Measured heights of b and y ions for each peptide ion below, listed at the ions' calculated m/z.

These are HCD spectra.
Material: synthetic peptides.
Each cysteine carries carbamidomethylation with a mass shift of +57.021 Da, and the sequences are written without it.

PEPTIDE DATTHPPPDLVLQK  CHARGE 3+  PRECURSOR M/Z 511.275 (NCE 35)
147.113 78 <y1>
187.071 69 <b2>
244.166 8 <y4^2>
275.171 33 <y2>
288.119 7 <b3>
388.255 63 <y3>
406.747 11 <y7^2>
455.274 59 <y8^2>
487.324 37 <y4>
503.800 76 <y9^2>
526.226 20 <b5>
572.330 16 <y10^2>
600.408 30 <y5>
622.854 3 <y11^2>
673.377 15 <y12^2>
715.435 18 <y6>
812.488 37 <y7>
909.540 40 <y8>
932.411 16 <b9>
1006.593 100 <y9>
1045.495 4 <b10>

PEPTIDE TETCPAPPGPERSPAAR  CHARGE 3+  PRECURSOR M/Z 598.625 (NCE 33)
175.119 3 <y1>
231.098 14 <b2>
329.193 1 <y6^2>
332.145 5 <b3>
414.246 1 <y4>
470.752 1 <y9^2>
492.176 1 <b4>
501.278 1 <y5>
519.278 4 <y10^2>
567.804 23 <y11^2>
603.323 7 <y12^2>
651.849 100 <y13^2>
731.865 13 <y14^2>
782.388 19 <y15^2>
846.910 1 <y16^2>

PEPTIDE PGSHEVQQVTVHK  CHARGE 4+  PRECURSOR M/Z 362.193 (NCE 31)
147.113 19 <y1>
155.081 9 <b2>
190.090 7 <b4^2>
254.611 36 <b5^2>
284.172 100 <y2>
304.145 44 <b6^2>
368.175 96 <b7^2>
379.172 26 <b4>
383.240 25 <y3>
432.204 22 <b8^2>
484.288 82 <y4>
508.215 40 <b5>
583.356 15 <y5>
607.283 37 <b6>
735.342 32 <b7>

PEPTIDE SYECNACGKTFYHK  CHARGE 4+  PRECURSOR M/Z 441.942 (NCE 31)
147.113 58 <y1>
251.103 73 <b2>
284.172 59 <y2>
294.161 4 <y7^3>
297.655 4 <y4^2>
371.183 4 <y9^3>
380.145 22 <b3>
440.737 52 <y7^2>
447.235 36 <y3>
462.541 6 <y11^3>
520.753 100 <y8^2>
540.176 5 <b4>
556.271 51 <y9^2>
594.303 28 <y4>
613.293 45 <y10^2>
693.308 16 <y11^2>
695.351 60 <y5>
823.446 5 <y6>
880.468 27 <y7>
1040.498 7 <y8>

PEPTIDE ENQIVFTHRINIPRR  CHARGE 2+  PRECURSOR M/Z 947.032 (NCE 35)
175.119 100 <y1>
244.093 3 <b2>
372.151 20 <b3>
428.273 6 <y3>
485.235 9 <b4>
485.243 9 <b8^2>
531.326 3 <y8^2>
541.357 2 <y4>
584.304 3 <b5>
676.857 4 <b11^2>
733.399 2 <b12^2>
768.484 3 <y6>
825.489 3 <y13^2>
859.976 29 <b14^2>
882.511 12 <y14^2>
1125.580 3 <b9>
1352.707 4 <b11>
1465.791 5 <b12>
1718.945 13 <b14>

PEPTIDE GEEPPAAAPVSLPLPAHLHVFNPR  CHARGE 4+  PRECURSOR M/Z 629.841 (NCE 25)
187.071 48 <b2>
272.172 2 <y2>
316.114 19 <b3>
316.679 1 <y5^2>
385.209 1 <y6^2>
386.215 1 <y3>
396.553 3 <y10^3>
413.167 3 <b4>
434.247 1 <y11^3>
441.751 1 <y7^2>
466.598 44 <y12^3>
504.293 5 <y13^3>
510.219 1 <b5>
510.280 2 <y8^2>
533.283 2 <y4>
545.799 1 <y9^2>
566.326 1 <y15^3>
581.257 2 <b6>
594.325 41 <y10^2>
598.677 16 <y16^3>
622.356 2 <y17^3>
632.352 1 <y5>
650.867 4 <y11^2>
652.294 6 <b7>
699.394 100 <y12^2>
702.065 7 <y20^3>
723.331 14 <b8>
734.416 37 <y21^3>
755.936 4 <y13^2>
769.410 2 <y6>
777.430 1 <y22^3>
799.452 14 <y14^2>
848.986 2 <y15^2>
882.494 1 <y7>
897.512 8 <y16^2>
919.452 1 <b10>
933.031 1 <y17^2>
968.549 1 <y18^2>
1004.068 1 <y19^2>
1006.484 3 <b11>
1019.553 1 <y8>
1052.594 1 <y20^2>
1090.590 1 <y9>
1119.568 2 <b12>
1187.643 1 <y10>